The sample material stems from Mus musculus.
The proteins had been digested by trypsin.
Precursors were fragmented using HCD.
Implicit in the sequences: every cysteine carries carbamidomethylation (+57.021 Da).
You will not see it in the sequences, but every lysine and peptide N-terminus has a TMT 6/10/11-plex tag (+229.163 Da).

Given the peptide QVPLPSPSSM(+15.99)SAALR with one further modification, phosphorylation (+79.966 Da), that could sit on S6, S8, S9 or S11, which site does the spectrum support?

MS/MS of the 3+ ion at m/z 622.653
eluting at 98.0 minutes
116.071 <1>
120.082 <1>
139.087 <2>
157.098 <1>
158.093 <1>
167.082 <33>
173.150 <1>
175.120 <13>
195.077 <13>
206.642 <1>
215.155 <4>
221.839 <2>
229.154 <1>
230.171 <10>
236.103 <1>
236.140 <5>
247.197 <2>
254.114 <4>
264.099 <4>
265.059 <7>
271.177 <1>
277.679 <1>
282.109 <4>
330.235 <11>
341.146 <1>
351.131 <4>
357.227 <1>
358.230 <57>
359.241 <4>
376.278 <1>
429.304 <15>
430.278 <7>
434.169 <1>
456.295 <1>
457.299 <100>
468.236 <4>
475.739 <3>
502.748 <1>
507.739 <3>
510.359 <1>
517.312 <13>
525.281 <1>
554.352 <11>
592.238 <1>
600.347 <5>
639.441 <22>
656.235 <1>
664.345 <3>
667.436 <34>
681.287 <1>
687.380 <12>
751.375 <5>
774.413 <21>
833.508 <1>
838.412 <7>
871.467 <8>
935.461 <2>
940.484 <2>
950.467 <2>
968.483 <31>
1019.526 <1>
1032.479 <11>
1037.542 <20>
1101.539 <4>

The modified site is S6, giving QVPLPS(+79.97)PSSM(+15.99)SAALR. Placement on S6 fits y9++ at 468.236, y8 at 838.412 and y9 at 935.461; placement on S8 does not. S6 fits y9++ at 468.236, y7 at 751.375 and y8 at 838.412; the alternative, S9, fails to. y5 at 517.312, y7 at 751.375 and y8 at 838.412: consistent with S6, not with S11.

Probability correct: 99%
Peak annotations:
| m/z | ion |
|---|---|
| 158.093 | y1-NH3 |
| 175.120 | y1 |
| 230.171 | cleaved tag |
| 265.059 | int PS(+79.97) |
| 271.177 | y2-NH3 |
| 330.235 | a1 |
| 358.230 | b1 |
| 359.241 | y3 |
| 429.304 | a2 |
| 430.278 | y4 |
| 457.299 | b2 |
| 468.236 | y9++ |
| 502.748 | y10-H3PO4++ |
| 517.312 | y5 |
| 554.352 | b3 |
| 600.347 | y6-CH4SO |
| 639.441 | a4 |
| 664.345 | y6 |
| 667.436 | b4 |
| 687.380 | y7-CH4SO |
| 751.375 | y7 |
| 774.413 | y8-CH4SO |
| 833.508 | b6-H3PO4 |
| 838.412 | y8 |
| 871.467 | y9-CH4SO |
| 935.461 | y9 |
| 1101.539 | y11-H3PO4 |